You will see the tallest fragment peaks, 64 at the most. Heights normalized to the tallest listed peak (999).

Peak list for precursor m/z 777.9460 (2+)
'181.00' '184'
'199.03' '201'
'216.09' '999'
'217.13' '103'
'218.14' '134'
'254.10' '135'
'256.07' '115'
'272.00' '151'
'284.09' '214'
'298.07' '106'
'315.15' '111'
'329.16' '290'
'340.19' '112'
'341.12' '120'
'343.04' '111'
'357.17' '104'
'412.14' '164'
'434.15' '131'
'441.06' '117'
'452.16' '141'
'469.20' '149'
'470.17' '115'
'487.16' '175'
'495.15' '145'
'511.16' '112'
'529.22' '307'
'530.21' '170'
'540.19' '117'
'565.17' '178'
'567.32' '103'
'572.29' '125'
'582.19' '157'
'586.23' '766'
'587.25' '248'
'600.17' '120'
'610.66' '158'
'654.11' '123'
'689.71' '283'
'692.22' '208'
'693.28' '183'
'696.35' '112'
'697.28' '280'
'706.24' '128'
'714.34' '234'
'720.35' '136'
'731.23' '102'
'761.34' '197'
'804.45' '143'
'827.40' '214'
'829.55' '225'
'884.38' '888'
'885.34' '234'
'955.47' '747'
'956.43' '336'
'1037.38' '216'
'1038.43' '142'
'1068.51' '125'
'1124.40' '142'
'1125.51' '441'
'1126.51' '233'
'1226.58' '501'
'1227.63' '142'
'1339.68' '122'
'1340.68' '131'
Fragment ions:
- y2 +AK, 218.14
- y5 +PTI, 529.22
- y6 +G, 586.23
- y7 +Q, 714.34
- y8 +L, 827.40
- y9 +G, 884.38
- y10 +A, 955.47
- y11 +I, 1068.51
- y12 +G, 1125.51
- y13 +T, 1226.58
- y14 +L, 1339.68
- b2 +SQ, 216.09
- b3 +L, 329.16
- b5 +TG, 487.16
- b6 +I, 600.17
- y7-H2O, 696.35
- y7-NH3, 697.28
- b2-NH3, 199.03
- b4-H2O, 412.14
- b6-H2O, 582.19
- a6, 572.29
- b5-H2O or y10-H2O^2, 469.20
- y6 iso1, 587.25
- y9 iso1, 885.34
- y10 iso1, 956.43
- y12 iso1, 1126.51
- y13 iso1, 1227.63
Peptide call: SQLTGIAGLQGPTIAK - 99%
Modifications: none
Elemental formula: C68H119N19O22
Explained intensity: 61%
Bond coverage: 11 of 15
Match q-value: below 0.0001
From protein: ATP phosphoribosyltransferase (hisG, Q118Q1)
Position in protein: 263-278
Taxon: Trichodesmium erythraeum
Order taken from the database: S1-Q2, P12-I14, A15-K16

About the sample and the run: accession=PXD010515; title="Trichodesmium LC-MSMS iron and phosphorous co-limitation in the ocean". The sample material stems from Trichodesmium erythraeum IMS101. Sample conditions: strain: IMS101. enzyme=trypsin. For these measurements the instrument was Orbitrap Fusion. Low-resolution MS/MS; allow 0.5 m/z on fragment masses.